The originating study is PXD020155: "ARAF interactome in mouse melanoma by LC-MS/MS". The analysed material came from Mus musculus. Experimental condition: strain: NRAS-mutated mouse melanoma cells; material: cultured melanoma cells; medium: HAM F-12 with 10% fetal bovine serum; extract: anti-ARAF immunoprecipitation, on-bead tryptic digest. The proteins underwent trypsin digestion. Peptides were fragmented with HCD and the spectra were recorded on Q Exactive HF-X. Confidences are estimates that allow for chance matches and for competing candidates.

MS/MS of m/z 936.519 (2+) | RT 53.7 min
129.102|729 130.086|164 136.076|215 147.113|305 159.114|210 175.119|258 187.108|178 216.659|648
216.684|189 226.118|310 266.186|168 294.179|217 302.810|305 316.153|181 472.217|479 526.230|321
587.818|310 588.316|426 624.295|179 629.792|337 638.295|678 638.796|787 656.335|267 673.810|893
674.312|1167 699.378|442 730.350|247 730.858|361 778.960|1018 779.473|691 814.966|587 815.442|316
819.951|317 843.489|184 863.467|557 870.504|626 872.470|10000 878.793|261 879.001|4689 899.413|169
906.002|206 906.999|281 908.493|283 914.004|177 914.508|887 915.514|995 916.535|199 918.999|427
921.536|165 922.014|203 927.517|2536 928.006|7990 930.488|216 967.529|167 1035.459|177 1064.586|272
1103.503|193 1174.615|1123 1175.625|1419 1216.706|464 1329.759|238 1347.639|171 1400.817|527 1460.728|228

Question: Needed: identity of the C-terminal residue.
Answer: Lysine, K.

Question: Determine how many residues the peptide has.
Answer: 17 amino acid residues.

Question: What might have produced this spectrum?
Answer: DAERAISTLNGLRLQSK, very strong, 99%

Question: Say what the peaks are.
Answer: 928.006 (parent-NH3++); 879.001 (y16++); 927.517 (parent-H2O++); 778.960 (y14++); 129.102 (y1-H2O); 870.504 (y16-NH3++); 863.467 (b16++); 1400.817 (y13); 472.217 (b4); 1216.706 (y11); 699.378 (b13++); 526.230 (b5-NH3); 819.951 (b15++); 147.113 (y1); 656.335 (b6); 843.489 (y15++); 130.086 (y1-NH3)

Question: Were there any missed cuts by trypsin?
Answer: The peptide has 2, after R4 and R13.